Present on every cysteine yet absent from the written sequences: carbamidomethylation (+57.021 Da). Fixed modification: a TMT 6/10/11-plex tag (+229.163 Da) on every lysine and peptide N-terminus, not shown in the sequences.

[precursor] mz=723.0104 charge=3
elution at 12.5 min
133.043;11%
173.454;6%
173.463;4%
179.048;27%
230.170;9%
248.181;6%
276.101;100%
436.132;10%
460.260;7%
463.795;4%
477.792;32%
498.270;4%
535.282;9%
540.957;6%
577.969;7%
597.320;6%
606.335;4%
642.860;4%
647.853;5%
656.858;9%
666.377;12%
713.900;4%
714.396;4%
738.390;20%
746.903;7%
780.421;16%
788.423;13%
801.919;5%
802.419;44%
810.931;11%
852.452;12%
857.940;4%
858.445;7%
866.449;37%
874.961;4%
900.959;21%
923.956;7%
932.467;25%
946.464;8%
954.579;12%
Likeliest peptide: TEHKPCTYQQCPC 99%
Chemical formula: C85[13C]8H145N23[15N]2O28S3 | Monoisotopic mass: 2166.0062 Da | Mass error: +1.5 ppm | Explained intensity: 65% | From protein: Protein MENT (MENT, Q9BUN1) | Position in protein: 243-255 | Taxon: Homo sapiens | Order not shown by the fragments: T1-E2, P5-C6
What each peak is:
133.043 → C(cam) immonium
179.048 → y1
230.170 → intact tag
276.101 → y2
436.132 → y3
460.260 → b2
477.792 → b4^2
597.320 → b3
606.335 → b6^2
647.853 → b7-18^2
656.858 → b7^2
738.390 → b8^2
802.419 → b9^2
857.940 → b10-17^2
858.445 → b10-17^2 M+1
866.449 → b10^2
946.464 → b11^2
954.579 → b4

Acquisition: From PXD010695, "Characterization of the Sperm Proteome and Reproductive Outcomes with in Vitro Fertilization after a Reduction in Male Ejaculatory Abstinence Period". Source organism: Homo sapiens. The sample: material: sperm from semen; clinical group: normal. Digestion protease: trypsin. The measurements used Orbitrap Fusion as the mass spectrometer and HCD for fragmentation.